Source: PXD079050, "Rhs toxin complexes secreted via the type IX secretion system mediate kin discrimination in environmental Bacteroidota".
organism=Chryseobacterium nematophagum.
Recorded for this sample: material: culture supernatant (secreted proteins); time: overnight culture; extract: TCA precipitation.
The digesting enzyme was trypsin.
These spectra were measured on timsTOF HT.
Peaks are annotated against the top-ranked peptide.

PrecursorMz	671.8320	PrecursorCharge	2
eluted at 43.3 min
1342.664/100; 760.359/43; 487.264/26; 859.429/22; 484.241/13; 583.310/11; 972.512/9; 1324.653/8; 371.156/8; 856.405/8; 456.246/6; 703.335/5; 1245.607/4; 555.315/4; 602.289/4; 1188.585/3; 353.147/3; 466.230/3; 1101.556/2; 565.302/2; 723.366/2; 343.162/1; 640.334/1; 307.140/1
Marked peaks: 487.264: y4 | 602.289: y5 +D | 703.335: y6 +T | 760.359: y7 +G | 859.429: y8 +V | 972.512: y9 +L | 1101.556: y10 +E | 1188.585: y11 +S | 1245.607: y12 +G | 371.156: b4 | 484.241: b5 +L | 583.310: b6 +V | 640.334: b7 +G | 856.405: b9 +TD | 353.147: b4-H2O | 466.230: b5-H2O | 565.302: b6-H2O | 723.366: b8-H2O | 343.162: a4 | 456.246: a5 | 555.315: a6 | 1342.664: p
Peptide: PGSELVGTDPNTR
P(correct): 0.99
Elemental formula: C55H91N17O22
Mass error: -2.2 ppm
Share of listed intensity explained: 97%
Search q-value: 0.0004
From protein: Type IX secretion system protein PorV domain-containing protein (D1631_08170, A0A3M7LDE2)
Termini: one end was not made by the enzyme